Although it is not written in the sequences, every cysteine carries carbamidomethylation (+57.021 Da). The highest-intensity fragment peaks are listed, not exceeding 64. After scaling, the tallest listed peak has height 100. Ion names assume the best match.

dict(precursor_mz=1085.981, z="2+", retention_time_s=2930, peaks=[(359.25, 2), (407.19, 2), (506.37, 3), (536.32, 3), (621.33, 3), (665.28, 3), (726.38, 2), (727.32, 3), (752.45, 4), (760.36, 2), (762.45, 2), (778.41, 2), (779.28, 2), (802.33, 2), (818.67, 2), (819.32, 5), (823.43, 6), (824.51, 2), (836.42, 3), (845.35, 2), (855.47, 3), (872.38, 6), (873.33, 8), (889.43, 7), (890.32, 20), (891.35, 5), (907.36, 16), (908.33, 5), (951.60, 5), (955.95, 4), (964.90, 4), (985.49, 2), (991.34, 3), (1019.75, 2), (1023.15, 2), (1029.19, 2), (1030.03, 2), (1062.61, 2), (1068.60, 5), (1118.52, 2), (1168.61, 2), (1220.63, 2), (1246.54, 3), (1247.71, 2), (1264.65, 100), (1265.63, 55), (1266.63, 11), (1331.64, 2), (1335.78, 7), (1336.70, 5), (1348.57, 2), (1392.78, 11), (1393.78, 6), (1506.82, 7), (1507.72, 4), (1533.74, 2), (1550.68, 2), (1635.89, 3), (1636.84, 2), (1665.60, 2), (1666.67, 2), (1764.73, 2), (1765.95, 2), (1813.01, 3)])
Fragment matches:
y3 +IVK 359.25
y4 +F 506.37
y5 +D 621.33
y6 +M 752.45
y7 +A 823.43
y8 +Q 951.60
y11 +PSE 1264.65
y12 +A 1335.78
y13 +G 1392.78
y14 +N 1506.82
y15 +E 1635.89
y15²⁺ 818.67
b3 +NEY 407.19
b4 +E 536.32
b5 +E 665.28
b7 +NG 836.42
b8 +A 907.36
b11 +PSE 1220.63
b12 +Q 1348.57
b14 +AM 1550.68
y9-H2O 1062.61
b7-NH3 819.32
b8-H2O 889.43
b8-NH3 890.32
b12-NH3 1331.64
y7 M+1 824.51
b8-NH3 M+1 891.35
b8 M+1 908.33
y11 M+1 1265.63
y12 M+1 1336.70
y13 M+1 1393.78
y14 M+1 1507.72
y15 M+1 1636.84
Call: NEYEENGAPSEQAMDFIVK
Confidence: 99%
Other contenders: n/a
Chemical formula: C93H139N23O35S | Organism: Trypanosoma brucei | Stretches of unproven order: N1-Y3, P9-E11, I17-K19

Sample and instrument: The sample was sourced from Trypanosoma brucei brucei TREU927. Sample details: strain: TREU927; material: affinity-purified mitoribosomal small subunit assembly intermediate. Proteolysis: trypsin. The peptides were measured on LTQ Orbitrap Elite. Fragment tolerance: 0.5 m/z.